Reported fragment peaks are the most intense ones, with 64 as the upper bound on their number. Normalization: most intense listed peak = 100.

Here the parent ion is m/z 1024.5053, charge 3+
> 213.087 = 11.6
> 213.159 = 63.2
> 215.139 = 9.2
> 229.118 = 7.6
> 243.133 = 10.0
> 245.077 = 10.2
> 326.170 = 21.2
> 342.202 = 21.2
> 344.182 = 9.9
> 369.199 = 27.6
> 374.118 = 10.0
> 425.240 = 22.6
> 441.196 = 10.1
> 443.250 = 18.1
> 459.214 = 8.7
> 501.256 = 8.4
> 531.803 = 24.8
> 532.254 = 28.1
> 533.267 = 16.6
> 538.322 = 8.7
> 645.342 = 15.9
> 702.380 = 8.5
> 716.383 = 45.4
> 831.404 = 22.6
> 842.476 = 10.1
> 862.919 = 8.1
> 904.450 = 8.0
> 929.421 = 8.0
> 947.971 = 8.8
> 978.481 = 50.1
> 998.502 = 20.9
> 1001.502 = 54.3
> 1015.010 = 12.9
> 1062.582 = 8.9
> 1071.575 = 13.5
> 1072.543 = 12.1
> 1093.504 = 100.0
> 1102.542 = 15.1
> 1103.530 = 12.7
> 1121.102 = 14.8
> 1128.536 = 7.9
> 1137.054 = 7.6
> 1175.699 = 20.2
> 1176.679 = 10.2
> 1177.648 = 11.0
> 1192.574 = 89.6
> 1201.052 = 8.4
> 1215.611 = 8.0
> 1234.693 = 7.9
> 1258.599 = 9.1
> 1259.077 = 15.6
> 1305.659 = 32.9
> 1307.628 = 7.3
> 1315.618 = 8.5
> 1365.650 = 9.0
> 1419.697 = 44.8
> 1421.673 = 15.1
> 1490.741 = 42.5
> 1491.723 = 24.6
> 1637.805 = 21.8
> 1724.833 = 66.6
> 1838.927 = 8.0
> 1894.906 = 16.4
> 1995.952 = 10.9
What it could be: {"VIETLDEEFTGISFANLVDFDALYGHR": 0.99}
Elemental formula: C140H207N33O45 | Precursor error: +0.5 ppm | Protein: Phosphopentomutase (deoB, A0ABN3ZCT4) | Protein positions: 268-294 | Taxon: Bacillus atrophaeus
Peak identities:
213.16 → b2+
215.14 → internal-TL
229.12 → internal-LD
243.13 → internal-IE
245.08 → internal-DE
326.17 → internal-IET-H2O
342.20 → b3+
344.18 → internal-IET
369.20 → y3+
374.12 → internal-DEE
425.24 → b4-H2O+
443.25 → b4+
532.25 → y4+
538.32 → b5-H2O+
645.34 → y5+
716.38 → y6+
831.40 → y7+
862.92 → y15++
947.97 → y17++
978.48 → y8+
998.50 → y18++
1093.50 → y9+
1192.57 → y10+
1258.60 → y22++
1305.66 → y11+
1365.65 → y24++
1419.70 → y12+
1421.67 → y25-NH3++
1490.74 → y13+
1637.81 → y14+
1724.83 → y15+

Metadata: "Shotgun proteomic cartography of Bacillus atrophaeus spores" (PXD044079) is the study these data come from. Species of origin: Bacillus atrophaeus ATCC 9372. Shotgun proteomics was used to catalogue the proteome of Bacillus atrophaeus spores, a biological indicator used to test decontamination procedures. Four spore protein samples were analysed. Recorded for this sample: strain: ATCC 9372; material: spores; extract: SDS-PAGE single band, trypsin digest. Enzymatic digestion was performed using trypsin. Data acquired on Q Exactive HF.